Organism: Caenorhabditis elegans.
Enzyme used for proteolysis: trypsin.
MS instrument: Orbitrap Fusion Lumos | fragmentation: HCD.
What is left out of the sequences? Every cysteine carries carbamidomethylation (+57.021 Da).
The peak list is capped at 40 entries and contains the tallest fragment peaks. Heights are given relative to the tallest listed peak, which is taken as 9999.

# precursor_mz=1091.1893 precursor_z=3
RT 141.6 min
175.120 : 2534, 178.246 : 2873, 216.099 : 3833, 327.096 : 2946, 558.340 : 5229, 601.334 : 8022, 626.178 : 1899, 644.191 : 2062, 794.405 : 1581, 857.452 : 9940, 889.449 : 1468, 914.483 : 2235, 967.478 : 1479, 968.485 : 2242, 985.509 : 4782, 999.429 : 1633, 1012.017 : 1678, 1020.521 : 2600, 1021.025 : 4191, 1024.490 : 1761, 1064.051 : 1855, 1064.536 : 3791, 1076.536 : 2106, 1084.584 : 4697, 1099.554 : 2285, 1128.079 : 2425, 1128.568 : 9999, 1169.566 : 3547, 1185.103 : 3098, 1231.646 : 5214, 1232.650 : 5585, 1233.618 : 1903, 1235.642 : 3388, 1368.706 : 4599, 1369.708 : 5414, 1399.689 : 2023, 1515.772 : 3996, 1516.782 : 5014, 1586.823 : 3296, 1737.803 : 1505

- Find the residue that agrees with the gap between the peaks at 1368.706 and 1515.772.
  Between the peaks lies a gap of 147.066, matching phenylalanine (F), for which the residue mass is 147.068.

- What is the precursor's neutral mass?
  Taking the proton mass 1.00728 off the m/z and then multiplying by 3 gives 3270.546 Da.

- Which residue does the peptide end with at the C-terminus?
  R (arginine).

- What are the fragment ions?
  175.120 y1 +R
558.340 y5
857.452 y8 +PSD
985.509 y9 +Q
1084.584 y10 +V
1231.646 y11 +F
1368.706 y12 +H
1515.772 y13 +F
1586.823 y14 +A
914.483 y17++ +AGL
1020.521 y19++ +PD
1064.051 y20++ +S
1099.554 y21++ +A
1128.079 y22++ +G
216.099 b2 +SQ
968.485 y9-NH3
1012.017 y19-NH3++
999.429 b9-H2O
1021.025 y19++ iso1
1232.650 y11 iso1
1369.708 y12 iso1
1516.782 y13 iso1

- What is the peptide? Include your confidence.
  SQEDDDLTIGASPDAGLAFHFVQPSDANVVR
Chance of being right: 0.99

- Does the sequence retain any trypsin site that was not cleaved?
  Missed sites: 0.